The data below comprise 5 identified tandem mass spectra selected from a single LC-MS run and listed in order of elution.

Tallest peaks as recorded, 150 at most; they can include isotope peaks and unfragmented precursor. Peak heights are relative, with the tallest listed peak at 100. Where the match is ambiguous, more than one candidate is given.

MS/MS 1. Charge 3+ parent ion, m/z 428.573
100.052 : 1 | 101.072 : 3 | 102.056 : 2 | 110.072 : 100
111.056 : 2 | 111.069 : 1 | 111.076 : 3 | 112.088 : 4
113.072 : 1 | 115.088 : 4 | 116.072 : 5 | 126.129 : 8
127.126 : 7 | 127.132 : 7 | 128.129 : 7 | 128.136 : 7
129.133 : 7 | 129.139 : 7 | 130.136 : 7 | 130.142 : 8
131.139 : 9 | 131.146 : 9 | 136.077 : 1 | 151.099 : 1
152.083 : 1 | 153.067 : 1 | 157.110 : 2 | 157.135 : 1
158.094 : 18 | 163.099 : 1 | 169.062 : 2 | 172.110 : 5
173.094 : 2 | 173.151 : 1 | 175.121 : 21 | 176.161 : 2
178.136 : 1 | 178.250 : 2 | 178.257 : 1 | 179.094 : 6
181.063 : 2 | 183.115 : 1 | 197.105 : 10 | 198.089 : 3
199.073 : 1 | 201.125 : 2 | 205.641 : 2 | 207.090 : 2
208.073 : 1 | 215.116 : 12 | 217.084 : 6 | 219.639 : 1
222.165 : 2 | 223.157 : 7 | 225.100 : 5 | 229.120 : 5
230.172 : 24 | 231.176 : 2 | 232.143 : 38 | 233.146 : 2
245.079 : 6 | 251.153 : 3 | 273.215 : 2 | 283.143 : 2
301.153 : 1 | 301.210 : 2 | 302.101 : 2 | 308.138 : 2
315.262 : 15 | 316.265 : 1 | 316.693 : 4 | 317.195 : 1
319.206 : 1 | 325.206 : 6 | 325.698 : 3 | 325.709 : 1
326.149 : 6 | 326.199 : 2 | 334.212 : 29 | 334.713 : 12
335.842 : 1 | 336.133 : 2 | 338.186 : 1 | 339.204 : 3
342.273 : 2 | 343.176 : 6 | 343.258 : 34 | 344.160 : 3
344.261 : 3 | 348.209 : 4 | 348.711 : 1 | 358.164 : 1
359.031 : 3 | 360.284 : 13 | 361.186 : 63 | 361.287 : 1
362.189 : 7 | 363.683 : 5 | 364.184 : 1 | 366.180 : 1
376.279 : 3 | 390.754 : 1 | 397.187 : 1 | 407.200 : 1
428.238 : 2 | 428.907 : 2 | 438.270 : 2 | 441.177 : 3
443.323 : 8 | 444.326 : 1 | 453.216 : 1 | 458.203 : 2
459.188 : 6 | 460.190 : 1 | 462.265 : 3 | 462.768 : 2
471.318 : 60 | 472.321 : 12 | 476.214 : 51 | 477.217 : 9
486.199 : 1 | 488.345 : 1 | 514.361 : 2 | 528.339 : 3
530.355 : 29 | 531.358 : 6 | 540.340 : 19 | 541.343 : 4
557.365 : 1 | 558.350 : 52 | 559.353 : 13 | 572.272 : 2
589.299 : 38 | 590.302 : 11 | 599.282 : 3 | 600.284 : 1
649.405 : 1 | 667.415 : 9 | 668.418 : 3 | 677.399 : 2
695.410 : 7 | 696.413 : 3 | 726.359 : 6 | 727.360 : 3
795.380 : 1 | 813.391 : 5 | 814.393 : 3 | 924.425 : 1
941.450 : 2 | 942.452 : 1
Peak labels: 175.121 y1 +R, 232.143 y2 +G, 361.186 y3 +Q(+0.98), 476.214 y4 +D, 589.299 y5 +I, 726.359 y6 +H, 363.683 y6^2, 813.391 y7 +S, 407.200 y7^2, 941.450 y8 +Q, 343.258 b1 +(+229.16)-L, 471.318 b2 +Q, 558.350 b3 +S, 695.410 b4 +H, 348.209 b4^2, 462.265 b6^2 +ID, 157.110 y1-H2O, 158.094 y1-NH3, 215.116 y2-NH3, 343.176 y3-H2O, 344.160 y3-NH3, 458.203 y4-H2O, 459.188 y4-NH3, 572.272 y5-NH3, 795.380 y7-H2O, 924.425 y8-NH3, 540.340 b3-H2O, 677.399 b4-H2O, 339.204 b4-H2O^2, 315.262 a1, 443.323 a2, 530.355 a3, 667.415 a4, 197.105 internal-SH-CO, 201.125 internal-ID-CO, 207.090 internal-SH-H2O, 217.084 internal-DQ(+0.98)-CO, 223.157 internal-HI-CO, 225.100 internal-SH, 229.120 internal-ID, 245.079 internal-DQ(+0.98), 251.153 internal-HI, 302.101 internal-DQ(+0.98)G, 338.186 internal-SHI, 358.164 internal-IDQ(+0.98), 366.180 internal-HID, 453.216 internal-SHID, 101.072 immonium Q, 110.072 immonium H, 112.088 immonium R-NH3, 230.172 tag ion, 126.129 reporter ion, 127.126 reporter ion, 127.132 reporter ion, 128.129 reporter ion, 128.136 reporter ion, 129.133 reporter ion, 129.139 reporter ion, 130.136 reporter ion, 130.142 reporter ion, 131.139 reporter ion, 131.146 reporter ion, 111.076 immonium H M+1, 231.176 tag ion M+1, 233.146 y2 M+1, 316.265 a1 M+1, 344.261 b1 M+1, 348.711 b4^2 M+1, 362.189 y3 M+1, 364.184 y6^2 M+1, 444.326 a2 M+1, 460.190 y4-NH3 M+1, 462.768 b6^2 M+1, 472.321 b2 M+1, 477.217 y4 M+1, 531.358 a3 M+1, 541.343 b3-H2O M+1, 559.353 b3 M+1, 590.302 y5 M+1, 668.418 a4 M+1, 696.413 b4 M+1, 727.360 y6 M+1, 814.393 y7 M+1, 942.452 y8 M+1
Sequence: (+229.16)-LQSHIDQ(+0.98)GR [0.99]

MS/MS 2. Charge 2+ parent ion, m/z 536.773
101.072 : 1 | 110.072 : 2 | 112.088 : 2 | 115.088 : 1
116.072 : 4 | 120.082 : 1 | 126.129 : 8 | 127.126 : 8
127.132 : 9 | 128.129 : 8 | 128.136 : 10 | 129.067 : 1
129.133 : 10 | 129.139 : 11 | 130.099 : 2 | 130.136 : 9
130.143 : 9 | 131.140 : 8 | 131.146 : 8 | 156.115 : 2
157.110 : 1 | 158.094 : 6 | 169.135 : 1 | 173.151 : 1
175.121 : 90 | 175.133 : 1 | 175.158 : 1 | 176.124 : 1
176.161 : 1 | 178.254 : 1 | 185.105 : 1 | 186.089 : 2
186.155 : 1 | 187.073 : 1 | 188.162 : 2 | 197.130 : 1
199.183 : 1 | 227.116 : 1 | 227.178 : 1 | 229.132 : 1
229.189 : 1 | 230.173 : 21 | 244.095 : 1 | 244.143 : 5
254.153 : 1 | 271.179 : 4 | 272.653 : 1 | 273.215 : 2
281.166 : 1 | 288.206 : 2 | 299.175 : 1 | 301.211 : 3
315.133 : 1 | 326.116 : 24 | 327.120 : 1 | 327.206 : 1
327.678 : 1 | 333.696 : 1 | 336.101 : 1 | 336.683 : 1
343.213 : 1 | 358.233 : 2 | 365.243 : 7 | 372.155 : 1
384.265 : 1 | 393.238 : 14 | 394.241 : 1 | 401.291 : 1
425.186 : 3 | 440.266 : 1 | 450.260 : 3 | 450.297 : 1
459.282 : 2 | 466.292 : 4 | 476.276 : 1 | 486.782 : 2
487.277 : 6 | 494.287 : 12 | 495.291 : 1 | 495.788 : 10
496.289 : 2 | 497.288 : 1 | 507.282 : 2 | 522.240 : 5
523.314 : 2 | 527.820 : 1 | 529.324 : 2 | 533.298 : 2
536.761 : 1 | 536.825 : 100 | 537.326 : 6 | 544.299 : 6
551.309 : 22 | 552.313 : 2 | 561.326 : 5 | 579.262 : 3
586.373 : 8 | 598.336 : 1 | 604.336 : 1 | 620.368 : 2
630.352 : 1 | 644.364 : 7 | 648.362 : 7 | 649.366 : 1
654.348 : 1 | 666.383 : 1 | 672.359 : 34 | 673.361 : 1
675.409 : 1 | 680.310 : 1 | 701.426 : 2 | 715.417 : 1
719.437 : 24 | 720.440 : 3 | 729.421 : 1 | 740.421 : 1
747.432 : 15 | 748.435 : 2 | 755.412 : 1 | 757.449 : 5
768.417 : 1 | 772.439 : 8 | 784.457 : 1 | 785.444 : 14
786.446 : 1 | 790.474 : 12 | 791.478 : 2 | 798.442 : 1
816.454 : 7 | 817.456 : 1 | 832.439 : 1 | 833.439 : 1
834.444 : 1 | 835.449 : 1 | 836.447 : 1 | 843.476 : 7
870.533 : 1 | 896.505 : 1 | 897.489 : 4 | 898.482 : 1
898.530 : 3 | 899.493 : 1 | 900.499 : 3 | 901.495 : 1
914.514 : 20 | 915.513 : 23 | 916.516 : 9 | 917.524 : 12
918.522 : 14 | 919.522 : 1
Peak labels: 175.121 y1 +R, 326.116 y2 +C(+47.98), 425.186 y3 +V, 522.240 y4 +P, 579.262 y5 +G, 680.310 y6 +T, 393.238 b1 +(+229.16)-Y, 494.287 b2 +T, 551.309 b3 +G, 648.362 b4 +P, 747.432 b5 +V, 157.110 y1-H2O, 158.094 y1-NH3, 476.276 b2-H2O, 533.298 b3-H2O, 630.352 b4-H2O, 729.421 b5-H2O, 365.243 a1, 466.292 a2, 523.314 a3, 620.368 a4, 719.437 a5, 169.135 internal-PV-CO, 197.130 internal-PV, 254.153 internal-GPV, 112.088 immonium R-NH3, 230.173 tag ion, 126.129 reporter ion, 127.126 reporter ion, 127.132 reporter ion, 128.129 reporter ion, 128.136 reporter ion, 129.133 reporter ion, 129.139 reporter ion, 130.136 reporter ion, 130.143 reporter ion, 131.140 reporter ion, 131.146 reporter ion, 176.124 y1 M+1, 327.120 y2 M+1, 394.241 b1 M+1, 495.291 b2 M+1, 552.313 b3 M+1, 649.366 b4 M+1, 720.440 a5 M+1, 748.435 b5 M+1
Sequence: (+229.16)-YTGPVC(+47.98)R [0.90]

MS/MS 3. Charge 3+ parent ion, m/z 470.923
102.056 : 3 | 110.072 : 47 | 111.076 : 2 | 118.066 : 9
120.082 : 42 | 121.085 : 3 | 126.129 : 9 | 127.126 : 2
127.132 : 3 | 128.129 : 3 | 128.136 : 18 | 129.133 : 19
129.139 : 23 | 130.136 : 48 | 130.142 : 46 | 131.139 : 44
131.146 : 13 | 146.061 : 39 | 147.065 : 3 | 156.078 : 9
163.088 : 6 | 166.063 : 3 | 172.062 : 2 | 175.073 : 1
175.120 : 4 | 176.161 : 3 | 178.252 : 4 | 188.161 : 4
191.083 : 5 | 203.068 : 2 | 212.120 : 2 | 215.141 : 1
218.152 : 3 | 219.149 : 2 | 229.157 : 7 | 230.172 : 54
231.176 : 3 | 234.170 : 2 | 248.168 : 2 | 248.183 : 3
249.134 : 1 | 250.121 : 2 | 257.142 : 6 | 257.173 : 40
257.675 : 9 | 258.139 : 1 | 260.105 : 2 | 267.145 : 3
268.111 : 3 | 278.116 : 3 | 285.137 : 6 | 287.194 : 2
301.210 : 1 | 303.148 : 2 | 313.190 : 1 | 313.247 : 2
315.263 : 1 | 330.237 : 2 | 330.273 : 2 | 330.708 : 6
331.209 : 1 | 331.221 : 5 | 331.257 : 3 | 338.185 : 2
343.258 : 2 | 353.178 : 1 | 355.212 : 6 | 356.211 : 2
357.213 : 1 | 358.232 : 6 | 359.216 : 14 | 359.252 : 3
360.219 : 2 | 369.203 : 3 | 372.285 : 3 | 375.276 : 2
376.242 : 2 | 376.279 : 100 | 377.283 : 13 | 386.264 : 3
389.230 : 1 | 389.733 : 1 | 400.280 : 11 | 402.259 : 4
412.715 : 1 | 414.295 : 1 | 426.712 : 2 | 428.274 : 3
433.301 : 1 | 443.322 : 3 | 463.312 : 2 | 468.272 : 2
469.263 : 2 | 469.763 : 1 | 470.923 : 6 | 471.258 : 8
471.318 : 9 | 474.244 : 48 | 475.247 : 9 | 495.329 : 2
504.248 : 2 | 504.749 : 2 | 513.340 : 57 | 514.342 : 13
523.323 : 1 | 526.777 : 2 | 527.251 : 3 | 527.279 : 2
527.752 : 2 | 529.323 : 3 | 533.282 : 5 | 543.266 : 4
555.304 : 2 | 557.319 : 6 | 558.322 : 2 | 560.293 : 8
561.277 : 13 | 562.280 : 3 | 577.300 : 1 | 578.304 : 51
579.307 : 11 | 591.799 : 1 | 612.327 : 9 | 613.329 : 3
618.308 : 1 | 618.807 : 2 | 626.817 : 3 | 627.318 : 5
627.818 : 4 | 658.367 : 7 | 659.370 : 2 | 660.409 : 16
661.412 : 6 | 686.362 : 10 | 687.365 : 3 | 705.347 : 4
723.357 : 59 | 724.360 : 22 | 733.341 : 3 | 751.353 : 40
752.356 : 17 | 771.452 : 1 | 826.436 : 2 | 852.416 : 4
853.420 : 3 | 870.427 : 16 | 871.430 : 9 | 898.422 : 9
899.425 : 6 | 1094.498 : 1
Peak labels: 376.279 y1 +K(+229.16), 513.340 y2 +H, 257.173 y2^2, 660.409 y3 +F, 330.708 y3^2, 469.263 y5^2 +SW(+3.99), 526.777 y6^2 +D, 359.216 b1 +(+229.16)-E, 474.244 b2 +D, 561.277 b3 +S, 751.353 b4 +W(+3.99), 898.422 b5 +F, 359.252 y1-NH3, 495.329 y2-H2O, 543.266 b3-H2O, 733.341 b4-H2O, 331.221 a1, 533.282 a3, 723.357 a4, 870.427 a5, 470.923 precursor^3, 175.073 internal-DS-CO, 203.068 internal-DS, 250.121 internal-SW(+3.99)-CO, 257.142 internal-FH-CO, 260.105 internal-SW(+3.99)-H2O, 278.116 internal-SW(+3.99), 285.137 internal-FH, 102.056 immonium E, 110.072 immonium H, 120.082 immonium F, 230.172 tag ion, 126.129 reporter ion, 127.126 reporter ion, 127.132 reporter ion, 128.129 reporter ion, 128.136 reporter ion, 129.133 reporter ion, 129.139 reporter ion, 130.136 reporter ion, 130.142 reporter ion, 131.139 reporter ion, 131.146 reporter ion, 111.076 immonium H M+1, 121.085 immonium F M+1, 231.176 tag ion M+1, 257.675 y2^2 M+1, 331.209 y3^2 M+1, 360.219 b1 M+1, 377.283 y1 M+1, 469.763 y5^2 M+1, 471.258 precursor^3 M+1, 475.247 b2 M+1, 514.342 y2 M+1, 527.279 y6^2 M+1, 562.280 b3 M+1, 661.412 y3 M+1, 724.360 a4 M+1, 752.356 b4 M+1, 871.430 a5 M+1, 899.425 b5 M+1
Sequence: (+229.16)-EDSW(+3.99)FHK(+229.16) [0.90]

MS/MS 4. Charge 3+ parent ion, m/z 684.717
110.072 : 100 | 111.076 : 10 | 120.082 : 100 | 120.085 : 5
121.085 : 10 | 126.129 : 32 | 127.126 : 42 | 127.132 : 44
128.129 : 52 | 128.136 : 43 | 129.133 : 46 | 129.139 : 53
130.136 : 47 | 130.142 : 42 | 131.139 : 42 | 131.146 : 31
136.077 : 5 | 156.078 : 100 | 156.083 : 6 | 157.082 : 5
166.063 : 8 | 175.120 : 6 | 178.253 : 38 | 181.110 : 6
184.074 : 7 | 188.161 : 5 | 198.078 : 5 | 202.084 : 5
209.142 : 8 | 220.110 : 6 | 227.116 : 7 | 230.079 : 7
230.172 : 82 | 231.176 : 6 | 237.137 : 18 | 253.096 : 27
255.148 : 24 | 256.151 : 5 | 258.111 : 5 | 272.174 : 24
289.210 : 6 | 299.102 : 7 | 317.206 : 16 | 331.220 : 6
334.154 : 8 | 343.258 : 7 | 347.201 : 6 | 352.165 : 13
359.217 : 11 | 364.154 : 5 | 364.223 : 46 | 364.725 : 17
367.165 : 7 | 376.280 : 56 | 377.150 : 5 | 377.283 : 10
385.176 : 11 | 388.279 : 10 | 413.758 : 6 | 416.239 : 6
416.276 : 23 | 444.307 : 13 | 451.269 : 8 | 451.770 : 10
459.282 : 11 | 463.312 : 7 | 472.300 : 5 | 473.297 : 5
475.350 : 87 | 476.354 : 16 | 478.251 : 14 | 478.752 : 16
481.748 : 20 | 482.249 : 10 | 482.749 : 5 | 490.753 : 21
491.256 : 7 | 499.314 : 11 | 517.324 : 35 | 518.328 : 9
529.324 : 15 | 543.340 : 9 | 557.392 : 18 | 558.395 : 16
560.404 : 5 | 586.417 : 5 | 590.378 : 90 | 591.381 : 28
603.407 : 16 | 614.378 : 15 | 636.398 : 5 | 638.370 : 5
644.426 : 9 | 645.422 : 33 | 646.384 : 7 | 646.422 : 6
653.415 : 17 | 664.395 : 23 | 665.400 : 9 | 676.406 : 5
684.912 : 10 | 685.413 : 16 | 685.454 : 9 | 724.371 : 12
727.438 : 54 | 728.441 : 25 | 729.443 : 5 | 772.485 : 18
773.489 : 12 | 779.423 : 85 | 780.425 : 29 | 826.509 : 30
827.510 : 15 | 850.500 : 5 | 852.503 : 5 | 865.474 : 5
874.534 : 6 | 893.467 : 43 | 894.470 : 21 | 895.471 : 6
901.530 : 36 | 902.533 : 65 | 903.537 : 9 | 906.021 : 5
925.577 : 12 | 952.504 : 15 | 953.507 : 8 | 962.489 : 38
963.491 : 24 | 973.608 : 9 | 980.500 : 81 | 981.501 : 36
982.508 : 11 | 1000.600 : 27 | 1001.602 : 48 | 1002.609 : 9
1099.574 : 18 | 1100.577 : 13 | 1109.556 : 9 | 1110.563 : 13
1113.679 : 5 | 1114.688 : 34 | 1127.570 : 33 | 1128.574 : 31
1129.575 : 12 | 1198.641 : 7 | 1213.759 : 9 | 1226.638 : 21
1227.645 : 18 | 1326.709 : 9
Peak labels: 376.280 y1 +K(+229.16), 475.350 y2 +V, 590.378 y3 +D, 727.438 y4 +H, 364.223 y4^2, 826.509 y5 +V, 413.758 y5^2, 925.577 y6 +V, 317.206 b1 +(+229.16)-S, 416.276 b2 +V, 517.324 b3 +T, 664.395 b4 +F, 779.423 b5 +D, 893.467 b6 +N, 980.500 b7 +S, 1127.570 b8 +F, 1226.638 b9 +V, 499.314 b3-H2O, 646.384 b4-H2O, 962.489 b7-H2O, 1109.556 b8-H2O, 289.210 a1, 388.279 a2, 636.398 a4, 865.474 a6, 952.504 a7, 1099.574 a8, 1198.641 a9, 184.074 internal-NS-H2O, 202.084 internal-NS, 209.142 internal-VH-CO, 230.079 internal-DN, 237.137 internal-VH, 253.096 internal-HD, 352.165 internal-VHD, 364.154 internal-TFD, 377.150 internal-FDN, 110.072 immonium H, 120.082 immonium F, 230.172 tag ion, 126.129 reporter ion, 127.126 reporter ion, 127.132 reporter ion, 128.129 reporter ion, 128.136 reporter ion, 129.133 reporter ion, 129.139 reporter ion, 130.136 reporter ion, 130.142 reporter ion, 131.139 reporter ion, 131.146 reporter ion, 111.076 immonium H M+1, 121.085 immonium F M+1, 231.176 tag ion M+1, 364.725 y4^2 M+1, 377.283 y1 M+1, 476.354 y2 M+1, 518.328 b3 M+1, 591.381 y3 M+1, 665.400 b4 M+1, 728.441 y4 M+1, 729.443 y4 M+2, 780.425 b5 M+1, 827.510 y5 M+1, 894.470 b6 M+1, 895.471 b6 M+2, 953.507 a7 M+1, 963.491 b7-H2O M+1, 981.501 b7 M+1, 982.508 b7 M+2, 1100.577 a8 M+1, 1128.574 b8 M+1, 1129.575 b8 M+2, 1227.645 b9 M+1
Sequence: (+229.16)-SVTFDNSFVVHDVK(+229.16) [0.99]

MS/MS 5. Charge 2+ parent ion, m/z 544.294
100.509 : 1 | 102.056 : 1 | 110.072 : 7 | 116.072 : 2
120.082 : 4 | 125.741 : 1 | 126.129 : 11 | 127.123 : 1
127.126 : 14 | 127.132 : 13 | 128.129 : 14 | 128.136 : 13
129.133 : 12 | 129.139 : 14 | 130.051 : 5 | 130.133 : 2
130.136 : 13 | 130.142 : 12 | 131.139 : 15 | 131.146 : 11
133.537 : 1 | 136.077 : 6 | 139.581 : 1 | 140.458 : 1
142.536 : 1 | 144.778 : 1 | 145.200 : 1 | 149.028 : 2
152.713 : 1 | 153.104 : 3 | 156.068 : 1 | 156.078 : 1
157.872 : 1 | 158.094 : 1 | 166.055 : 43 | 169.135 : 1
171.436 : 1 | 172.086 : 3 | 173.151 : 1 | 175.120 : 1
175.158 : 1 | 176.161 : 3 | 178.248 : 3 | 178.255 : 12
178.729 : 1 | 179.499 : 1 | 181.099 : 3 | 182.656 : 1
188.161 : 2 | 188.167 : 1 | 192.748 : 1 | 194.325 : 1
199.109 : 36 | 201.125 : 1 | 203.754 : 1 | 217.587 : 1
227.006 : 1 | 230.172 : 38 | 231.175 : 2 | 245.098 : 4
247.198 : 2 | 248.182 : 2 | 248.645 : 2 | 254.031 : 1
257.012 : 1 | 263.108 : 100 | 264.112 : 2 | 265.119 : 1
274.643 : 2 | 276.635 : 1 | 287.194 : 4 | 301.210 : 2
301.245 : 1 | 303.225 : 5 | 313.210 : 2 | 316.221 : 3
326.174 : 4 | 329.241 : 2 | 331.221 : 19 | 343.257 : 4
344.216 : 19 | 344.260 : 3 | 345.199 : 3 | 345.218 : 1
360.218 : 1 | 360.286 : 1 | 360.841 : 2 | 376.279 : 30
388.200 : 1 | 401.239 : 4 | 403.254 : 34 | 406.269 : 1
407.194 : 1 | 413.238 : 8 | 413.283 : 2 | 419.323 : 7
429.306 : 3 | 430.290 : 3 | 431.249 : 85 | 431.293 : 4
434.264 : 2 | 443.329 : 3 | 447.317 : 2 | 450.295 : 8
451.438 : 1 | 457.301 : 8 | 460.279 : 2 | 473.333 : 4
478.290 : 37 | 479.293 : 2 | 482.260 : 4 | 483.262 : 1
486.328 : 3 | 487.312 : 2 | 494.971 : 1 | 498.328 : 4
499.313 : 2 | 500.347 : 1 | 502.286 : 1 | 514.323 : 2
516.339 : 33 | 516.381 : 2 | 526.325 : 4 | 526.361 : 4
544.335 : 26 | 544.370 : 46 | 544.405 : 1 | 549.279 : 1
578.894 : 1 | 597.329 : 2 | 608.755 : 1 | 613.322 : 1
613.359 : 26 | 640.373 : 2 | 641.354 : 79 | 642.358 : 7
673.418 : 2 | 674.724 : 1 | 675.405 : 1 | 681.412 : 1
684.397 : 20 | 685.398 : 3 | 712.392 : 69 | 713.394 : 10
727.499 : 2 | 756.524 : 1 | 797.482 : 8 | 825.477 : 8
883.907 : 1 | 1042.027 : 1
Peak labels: 166.055 y1 +M(+15.99), 263.108 y2 +P, 331.221 b1 +(+229.16)-T, 478.290 b2 +F, 641.354 b3 +Y, 712.392 b4 +A, 825.477 b5 +L, 102.056 y1-CH4SO, 199.109 y2-CH4SO, 245.098 y2-H2O, 460.279 b2-H2O, 303.225 a1, 450.295 a2, 613.359 a3, 684.397 a4, 797.482 a5, 120.082 immonium F, 136.077 immonium Y, 230.172 tag ion, 126.129 reporter ion, 127.123 reporter ion, 127.126 reporter ion, 127.132 reporter ion, 128.129 reporter ion, 128.136 reporter ion, 129.133 reporter ion, 129.139 reporter ion, 130.133 reporter ion, 130.136 reporter ion, 130.142 reporter ion, 131.139 reporter ion, 131.146 reporter ion, 231.175 tag ion M+1, 264.112 y2 M+1, 479.293 b2 M+1, 642.358 b3 M+1, 685.398 a4 M+1, 713.394 b4 M+1
Sequence: (+229.16)-TFYALPM(+15.99) [0.99]

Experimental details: Sample organism: Desulfitobacterium hafniense DCB-2. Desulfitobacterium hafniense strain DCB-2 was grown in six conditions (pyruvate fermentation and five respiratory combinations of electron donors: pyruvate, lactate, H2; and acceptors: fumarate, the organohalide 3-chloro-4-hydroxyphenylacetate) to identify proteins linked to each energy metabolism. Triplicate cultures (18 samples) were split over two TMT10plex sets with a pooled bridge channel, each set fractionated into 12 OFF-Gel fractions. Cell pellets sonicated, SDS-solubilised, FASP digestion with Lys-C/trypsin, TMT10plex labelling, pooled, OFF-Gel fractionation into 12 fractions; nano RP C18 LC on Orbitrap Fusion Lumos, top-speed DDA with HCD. Protein cleavage by trypsin. MS/MS on Orbitrap Fusion Lumos, fragmentation by HCD.